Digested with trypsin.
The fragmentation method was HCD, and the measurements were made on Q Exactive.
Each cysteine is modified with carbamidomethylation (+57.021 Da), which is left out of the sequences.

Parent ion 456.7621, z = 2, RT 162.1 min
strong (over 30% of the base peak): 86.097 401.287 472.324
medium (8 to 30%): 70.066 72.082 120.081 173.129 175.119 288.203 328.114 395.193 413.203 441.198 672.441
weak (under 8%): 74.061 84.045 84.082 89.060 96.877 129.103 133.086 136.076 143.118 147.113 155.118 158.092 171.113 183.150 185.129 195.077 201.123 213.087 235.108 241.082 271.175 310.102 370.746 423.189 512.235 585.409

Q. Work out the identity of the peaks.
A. 175.119 y1 +R, 288.203 y2 +L, 401.287 y3 +L, 472.324 y4 +A, 585.409 y5 +L, 672.441 y6 +S, 241.082 b2 +(-17.03)-QE, 328.114 b3 +S, 441.198 b4 +L, 512.235 b5 +A, 158.092 y1-17, 271.175 y2-17, 310.102 b3-18, 423.189 b4-18, 84.045 a1, 213.087 a2, 413.203 a4, 173.129 int(SL-28), 185.129 int(LA), 201.123 int(SL), 86.097 imm L/I

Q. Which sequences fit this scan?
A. {"(-17.03)-QESLALLR": "99%"}

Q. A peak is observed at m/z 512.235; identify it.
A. The ion observed at m/z 512.235 is b5. It represents the first 5 residues (QESLA), charge 1+.

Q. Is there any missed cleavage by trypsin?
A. No, none.